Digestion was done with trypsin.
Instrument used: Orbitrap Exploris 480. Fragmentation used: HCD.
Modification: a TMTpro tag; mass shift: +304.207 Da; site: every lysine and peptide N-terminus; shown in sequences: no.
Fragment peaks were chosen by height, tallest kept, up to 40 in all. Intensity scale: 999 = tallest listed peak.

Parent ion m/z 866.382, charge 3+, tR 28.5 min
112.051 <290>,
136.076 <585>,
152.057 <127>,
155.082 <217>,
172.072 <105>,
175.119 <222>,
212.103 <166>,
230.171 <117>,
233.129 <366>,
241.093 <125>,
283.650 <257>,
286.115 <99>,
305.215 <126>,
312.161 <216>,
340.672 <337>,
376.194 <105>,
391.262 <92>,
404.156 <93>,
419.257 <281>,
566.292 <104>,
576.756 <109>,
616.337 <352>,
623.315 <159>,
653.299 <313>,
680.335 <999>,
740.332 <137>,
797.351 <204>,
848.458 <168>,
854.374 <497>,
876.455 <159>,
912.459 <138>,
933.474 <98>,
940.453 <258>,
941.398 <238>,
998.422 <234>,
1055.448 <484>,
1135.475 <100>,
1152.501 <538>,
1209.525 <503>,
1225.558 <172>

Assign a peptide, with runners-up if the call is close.
NM[Oxidation]GGPYGGGNYGPGGSGGSGGYGGRS 0.99

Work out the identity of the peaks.
136.08 [imm(Y)] | 155.08 [GP internal] | 172.07 [GN internal] | 212.10 [GGP internal] | 286.12 [GGGN internal] | 305.22 [whole tag] | 376.19 [y(4)] | 391.26 [a(1)] | 419.26 [b(1)] | 566.29 [b(2)] | 576.76 [y(14) 2+] | 616.34 [b(4)-CH4SO] | 623.32 [b(3)] | 653.30 [y(7)] | 680.34 [b(4)] | 740.33 [y(8)] | 797.35 [y(9)] | 854.37 [y(10)] | 876.46 [b(6)-CH4SO] | 912.46 [a(6)] | 933.47 [b(7)-CH4SO] | 940.45 [b(6)] | 941.40 [y(11)] | 998.42 [y(12)] | 1055.45 [y(13)] | 1135.48 [y(14)-NH3] | 1152.50 [y(14)] | 1209.53 [y(15)] | 1225.56 [b(10)]

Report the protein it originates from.
Heterogeneous nuclear ribonucleoproteins A2/B1 (HNRNPA2B1, P22626), residues 326 to 351.